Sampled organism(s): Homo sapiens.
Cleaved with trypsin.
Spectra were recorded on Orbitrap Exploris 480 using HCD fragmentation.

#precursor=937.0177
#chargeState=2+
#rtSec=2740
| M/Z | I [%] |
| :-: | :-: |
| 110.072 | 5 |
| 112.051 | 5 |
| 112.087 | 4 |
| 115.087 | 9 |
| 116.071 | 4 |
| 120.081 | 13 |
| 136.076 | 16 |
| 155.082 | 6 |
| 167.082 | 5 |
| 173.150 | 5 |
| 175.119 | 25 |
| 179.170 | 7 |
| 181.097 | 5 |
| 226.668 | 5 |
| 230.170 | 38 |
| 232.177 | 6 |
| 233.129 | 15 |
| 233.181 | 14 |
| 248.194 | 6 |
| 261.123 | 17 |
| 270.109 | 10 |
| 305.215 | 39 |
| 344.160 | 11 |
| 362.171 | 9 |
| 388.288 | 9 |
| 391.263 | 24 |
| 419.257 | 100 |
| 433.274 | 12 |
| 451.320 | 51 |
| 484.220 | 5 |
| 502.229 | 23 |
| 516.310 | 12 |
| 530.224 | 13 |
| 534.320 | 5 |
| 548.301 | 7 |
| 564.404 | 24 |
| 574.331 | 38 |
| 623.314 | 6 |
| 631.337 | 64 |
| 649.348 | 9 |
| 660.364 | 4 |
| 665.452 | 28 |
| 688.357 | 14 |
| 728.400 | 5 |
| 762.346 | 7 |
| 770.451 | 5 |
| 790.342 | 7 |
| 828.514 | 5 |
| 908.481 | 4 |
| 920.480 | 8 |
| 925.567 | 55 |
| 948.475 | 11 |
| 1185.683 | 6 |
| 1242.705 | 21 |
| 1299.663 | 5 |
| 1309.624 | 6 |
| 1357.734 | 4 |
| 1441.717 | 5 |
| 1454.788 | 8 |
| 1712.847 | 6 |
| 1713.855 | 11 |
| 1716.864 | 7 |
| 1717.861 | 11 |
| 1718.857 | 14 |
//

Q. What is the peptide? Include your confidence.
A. [TMTpro]-NPN[Deamidated]GPYPYTLK[TMTpro]
Confidence: almost certain, 99%
Other candidates: none found

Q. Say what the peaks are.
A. 136.076 is Imm-Y | 155.082 is int GP | 233.129 is int PY-28 | 261.123 is int PY | 270.109 is int PN[Deamidated]G | 305.215 is tag ion | 344.160 is int PYT-18 | 362.171 is int PYT | 391.263 is a1 | 419.257 is b1 | 451.320 is y1 | 516.310 is b2 | 530.224 is int PN[Deamidated]GPY | 564.404 is y2 | 631.337 is b3 | 660.364 is a4 | 665.452 is y3 | 688.357 is b4 | 828.514 is y4 | 920.480 is a6 | 925.567 is y5 | 948.475 is b6 | 1185.683 is y7 | 1242.705 is y8 | 1357.734 is y9 | 1454.788 is y10

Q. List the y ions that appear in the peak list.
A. y1, y2, y3, y4, y5, y7, y8, y9 and y10.

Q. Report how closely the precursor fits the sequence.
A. Error in ppm: -3.7 (calculated m/z 937.0212).

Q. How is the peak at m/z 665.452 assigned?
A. That peak, m/z 665.452, is y3: the last 3 residues (TLK), charge 1+.

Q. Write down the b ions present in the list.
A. b1, b2, b3, b4 and b6.